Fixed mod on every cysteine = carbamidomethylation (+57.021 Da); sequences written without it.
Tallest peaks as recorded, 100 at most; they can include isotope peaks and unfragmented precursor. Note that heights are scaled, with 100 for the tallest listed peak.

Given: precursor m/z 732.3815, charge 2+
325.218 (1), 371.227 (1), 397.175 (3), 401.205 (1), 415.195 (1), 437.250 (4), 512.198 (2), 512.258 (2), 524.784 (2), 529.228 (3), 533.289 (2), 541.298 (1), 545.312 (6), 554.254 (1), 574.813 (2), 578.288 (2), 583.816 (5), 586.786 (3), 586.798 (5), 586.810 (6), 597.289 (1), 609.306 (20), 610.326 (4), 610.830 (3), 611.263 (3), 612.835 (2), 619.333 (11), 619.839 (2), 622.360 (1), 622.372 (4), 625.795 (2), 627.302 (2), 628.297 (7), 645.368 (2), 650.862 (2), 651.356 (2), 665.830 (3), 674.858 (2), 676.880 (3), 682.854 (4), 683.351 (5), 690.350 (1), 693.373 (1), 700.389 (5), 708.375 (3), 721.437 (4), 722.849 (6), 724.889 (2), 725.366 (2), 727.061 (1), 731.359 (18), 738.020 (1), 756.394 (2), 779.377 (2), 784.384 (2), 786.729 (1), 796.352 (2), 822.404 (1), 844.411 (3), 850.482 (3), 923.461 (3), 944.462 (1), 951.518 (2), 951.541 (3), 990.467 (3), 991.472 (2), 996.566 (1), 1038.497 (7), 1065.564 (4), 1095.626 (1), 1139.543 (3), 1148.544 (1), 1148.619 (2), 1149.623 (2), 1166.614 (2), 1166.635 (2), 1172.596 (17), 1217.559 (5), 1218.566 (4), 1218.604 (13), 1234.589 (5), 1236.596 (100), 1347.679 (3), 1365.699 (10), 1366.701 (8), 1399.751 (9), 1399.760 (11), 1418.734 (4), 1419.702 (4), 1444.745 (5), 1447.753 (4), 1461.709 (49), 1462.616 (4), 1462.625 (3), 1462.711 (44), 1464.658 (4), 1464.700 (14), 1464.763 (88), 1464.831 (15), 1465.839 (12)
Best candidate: VKPTDTNVPAFM[+15.9949]K - 0.99
Monoisotopic mass: 1462.7490 Da; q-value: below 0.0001; Residues the ladder does not order: A10-K13
Interpreted peaks: 512.258: y4, 609.306: y5, 708.375: y6, 822.404: y7, 923.461: y8, 1038.497: y9, 1139.543: y10, 1236.596: y11, 682.854: y12^2, 325.218: b3, 541.298: b5, 756.394: b7, 545.312: y5-64, 1172.596: y11-64, 1218.604: y11-18, 1347.679: y12-17, 529.228: internal-PTDTN, 628.297: internal-PTDTNV, 683.351: y12^2+i

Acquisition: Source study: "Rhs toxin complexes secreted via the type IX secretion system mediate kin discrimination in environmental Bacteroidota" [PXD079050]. The material is from Chryseobacterium nematophagum. The sample: material: culture supernatant (secreted proteins); genotype: wild type; time: overnight culture; extract: TCA precipitation. The sample was digested using trypsin. Instrument: timsTOF HT.